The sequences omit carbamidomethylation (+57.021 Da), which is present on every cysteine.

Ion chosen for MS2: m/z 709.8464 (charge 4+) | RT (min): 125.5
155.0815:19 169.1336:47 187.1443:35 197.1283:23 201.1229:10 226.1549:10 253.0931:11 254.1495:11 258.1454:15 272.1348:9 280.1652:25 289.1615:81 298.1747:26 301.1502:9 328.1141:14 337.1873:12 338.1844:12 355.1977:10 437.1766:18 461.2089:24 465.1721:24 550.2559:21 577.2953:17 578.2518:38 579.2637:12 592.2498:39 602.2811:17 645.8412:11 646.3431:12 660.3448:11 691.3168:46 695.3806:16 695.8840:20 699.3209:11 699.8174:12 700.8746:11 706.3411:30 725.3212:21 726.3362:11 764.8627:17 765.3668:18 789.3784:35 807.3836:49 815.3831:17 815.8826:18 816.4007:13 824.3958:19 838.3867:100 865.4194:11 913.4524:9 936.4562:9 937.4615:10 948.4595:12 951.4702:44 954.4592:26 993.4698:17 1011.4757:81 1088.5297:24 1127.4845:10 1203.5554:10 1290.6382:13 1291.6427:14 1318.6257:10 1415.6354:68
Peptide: KGDIYETFGPVTIPDDHLFVMGDNR
ID confidence: confident
Molecular formula: C127H190N32O40S
Calculated mass: 2835.3538 Da
Cleavages seen: 17 of 24
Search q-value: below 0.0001
Stretches of unproven order: K1-D3, I4-Y5, P10-V11, P14-D15, G22-D23, N24-R25
Peak assignments: y2 = 289.1615, y4 = 461.2089, y5 = 592.2498, y6 = 691.3168, y7 = 838.3867, y8 = 951.4702, y9 = 1088.5297, y10 = 1203.5554, y10 2+ = 602.2811, y12 = 1415.6354, y13 2+ = 764.8627, y14 2+ = 815.3831, y16 2+ = 913.4524, b3 = 301.1502, b5 = 577.2953, b6 = 706.3411, b7 = 807.3836, b8 = 954.4592, b9 = 1011.4757, y2-NH3 = 272.1348, y12-H2O 2+ = 699.3209, b7-H2O = 789.3784, b9-H2O = 993.4698, b12-H2O = 1290.6382, int(GP) = 155.0815, int(PV-CO) = 169.1336, int(PV) = 197.1283, int(VT) = 201.1229, int(DH) = 253.0931, int(GPV) = 254.1495, int(PVT-H2O) = 280.1652, int(PVT) = 298.1747, int(PDD) = 328.1141, int(GPVT) = 355.1977, int(PDDH) = 465.1721, int(PDDHL) = 578.2518, int(PDDHLF) = 725.3212, y12-H2O 2+ isotope = 699.8174, y13 2+ isotope = 765.3668, y14 2+ isotope = 815.8826, b12-H2O isotope = 1291.6427

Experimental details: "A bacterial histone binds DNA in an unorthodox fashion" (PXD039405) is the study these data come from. Conditions of this sample: organism: Bdellovibrio bacteriovorus; material: cells; extract: whole cell extract; method: Q Exactive, HCD, 120 min gradient. Digestion enzyme: trypsin. Tandem mass spectra were obtained by HCD.